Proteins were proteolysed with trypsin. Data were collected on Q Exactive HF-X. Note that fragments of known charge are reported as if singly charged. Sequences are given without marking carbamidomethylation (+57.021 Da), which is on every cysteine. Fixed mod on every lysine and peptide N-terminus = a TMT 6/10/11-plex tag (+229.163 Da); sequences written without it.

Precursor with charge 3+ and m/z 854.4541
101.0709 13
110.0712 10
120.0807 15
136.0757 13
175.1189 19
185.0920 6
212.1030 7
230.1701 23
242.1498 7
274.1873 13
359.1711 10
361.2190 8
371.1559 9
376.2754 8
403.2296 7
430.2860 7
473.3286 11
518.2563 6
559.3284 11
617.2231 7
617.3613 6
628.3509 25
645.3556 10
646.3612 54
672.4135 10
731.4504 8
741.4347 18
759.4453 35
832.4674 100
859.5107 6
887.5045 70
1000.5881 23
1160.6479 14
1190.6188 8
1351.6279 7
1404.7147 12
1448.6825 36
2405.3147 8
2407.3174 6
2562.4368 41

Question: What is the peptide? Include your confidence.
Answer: DLTSIQLLPSGEMDPNFISVR (0.99)

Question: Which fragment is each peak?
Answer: imm. Q (101.0709), imm. F (120.0807), y1 (175.1189), int. PS (185.0920), int. PN (212.1030), cleaved tag (230.1701), int. IQ (242.1498), y2 (274.1873), int. PNF (359.1711), y3 (361.2190), int. PSGE (371.1559), a2 (430.2860), b3 (559.3284), int. PSGEMD (617.2231), b4-18 (628.3509), b4 (646.3612), a5 (731.4504), b5-18 (741.4347), b5 (759.4453), y7 (832.4674), a6 (859.5107), b6 (887.5045), b7 (1000.5881), y12 (1351.6279), y13 (1448.6825)

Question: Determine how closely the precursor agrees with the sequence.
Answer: The computed m/z is 854.4543; the error is therefore -0.2 ppm.

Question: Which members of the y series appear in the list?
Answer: y1, y2, y3, y7, y12 and y13.

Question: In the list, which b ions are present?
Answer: b3, b4, b5, b6 and b7.